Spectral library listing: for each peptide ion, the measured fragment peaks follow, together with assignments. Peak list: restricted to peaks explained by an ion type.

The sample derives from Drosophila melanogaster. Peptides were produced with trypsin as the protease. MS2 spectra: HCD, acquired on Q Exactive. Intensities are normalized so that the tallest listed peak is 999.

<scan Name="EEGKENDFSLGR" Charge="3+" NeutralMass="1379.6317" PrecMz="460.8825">
<mzs>102.0553 120.0809 158.0922 173.1285 175.1188 186.1236 201.1234 207.1123 215.1137 231.0972 232.1402 235.1063 241.0815 345.2242 426.1983 432.2563 555.2426 579.3244 669.2866 694.3563 784.3107 808.3918 937.4387</mzs>
<intensities>101 999 79 136 209 162 197 43 93 78 254 57 143 288 44 755 70 141 42 49 206 45 55</intensities>
<annotation>"a_1" "immonium F" "y_1-NH3" "int. SL-CO" "y_1" "int. GK" "int. SL" "int. FS-CO" "y_2-NH3" "a_2" "y_2" "int. FS" "b_2-H2O" "y_3" "b_4-H2O" "y_4" "b_5-H2O" "y_5" "b_6-H2O" "y_6" "b_7-H2O" "y_7" "y_8"</annotation>
</scan>
Confidence: 99%

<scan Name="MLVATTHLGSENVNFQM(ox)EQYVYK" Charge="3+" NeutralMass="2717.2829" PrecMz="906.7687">
<mzs>101.0713 104.0533 110.0716 120.0813 129.1023 130.0864 136.0757 147.1128 173.0922 217.1369 245.1317 310.1760 344.1995 405.1425 409.2440 572.3085 700.3748 754.3969 829.4134 976.4452 1040.5012 1104.4954 1140.5746 1251.5720 1254.6130</mzs>
<intensities>165 217 207 315 294 172 298 323 123 999 628 471 186 89 175 187 102 91 125 196 93 109 89 85 218</intensities>
<annotation>"immonium Q" "immonium M" "immonium H" "immonium F" "y_1-H2O" "y_1-NH3" "immonium Y" "y_1" "int. AT" "a_2" "b_2" "y_2" "b_3" "int. QM(ox)E" "y_3" "y_4" "y_5" "b_7" "y_6" "y_7" "y_8-CH4SO" "y_8" "b_11" "y_9" "b_12"</annotation>
</scan>
Confidence: 99%

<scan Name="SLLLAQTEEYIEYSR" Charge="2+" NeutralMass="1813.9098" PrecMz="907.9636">
<mzs>101.0713 136.0757 173.1283 175.1188 185.1282 199.1804 200.1028 201.1232 227.1752 262.1508 296.1964 314.2070 409.2811 425.2133 427.2912 498.3288 554.2561 667.3403 830.4038 959.4460 1088.4890 1189.5360 1299.5836 1300.5758 1317.5942 1370.6174 1388.6333 1501.7151</mzs>
<intensities>75 136 481 116 58 154 54 999 155 106 99 843 59 212 108 59 228 157 251 230 265 511 132 208 377 67 646 209</intensities>
<annotation>"immonium Q" "immonium Y" "a_2" "y_1" "int. LA" "int. LL-CO" "int. AQ" "b_2" "int. LL" "y_2" "b_3-H2O" "b_3" "b_4-H2O" "y_3" "b_4" "b_5" "y_4" "y_5" "y_6" "y_7" "y_8" "y_9" "y_10-H2O" "y_10-NH3" "y_10" "y_11-H2O" "y_11" "y_12"</annotation>
</scan>
Confidence: 99%

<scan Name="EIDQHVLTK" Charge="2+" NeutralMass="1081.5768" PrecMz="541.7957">
<mzs>101.0714 102.0554 110.0716 129.1023 130.0864 147.1127 215.1387 248.1604 361.2443 381.1495 532.7939 597.3762 605.2670 840.4589</mzs>
<intensities>202 195 407 948 692 999 665 268 167 110 168 118 172 228</intensities>
<annotation>"immonium Q" "a_1" "immonium H" "y_1-H2O" "y_1-NH3" "y_1" "a_2" "y_2" "y_3" "int. DQH" "precursor-H2O++" "y_5" "b_5-H2O" "y_7"</annotation>
</scan>
Confidence: 99%

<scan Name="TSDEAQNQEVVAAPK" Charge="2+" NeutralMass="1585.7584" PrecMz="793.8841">
<mzs>129.1024 130.0865 143.0815 147.1127 161.0918 171.0767 189.0868 200.1027 203.0661 226.1546 243.1079 244.1651 245.0765 286.1030 304.1135 315.2020 316.1133 332.1093 386.2393 415.1442 433.1535 471.2159 485.3073 486.1813 504.1945 584.3751 713.4239 841.4830 955.5170 1066.5540 1083.5859 1154.6155</mzs>
<intensities>227 82 90 230 165 123 140 78 91 149 80 999 327 251 216 350 191 107 336 117 143 112 303 76 95 132 146 155 296 135 200 188</intensities>
<annotation>"y_1-H2O" "y_1-NH3" "int. AA" "y_1" "a_2" "b_2-H2O" "b_2" "int. AQ" "int. SD" "y_2-H2O" "int. QN" "y_2" "int. DE" "b_3-H2O" "b_3" "y_3" "int. DEA" "int. SDE" "y_4" "b_4-H2O" "b_4" "int. NQEV" "y_5" "b_5-H2O" "b_5" "y_6" "y_7" "y_8" "y_9" "y_10-NH3" "y_10" "y_11"</annotation>
</scan>
Confidence: 99%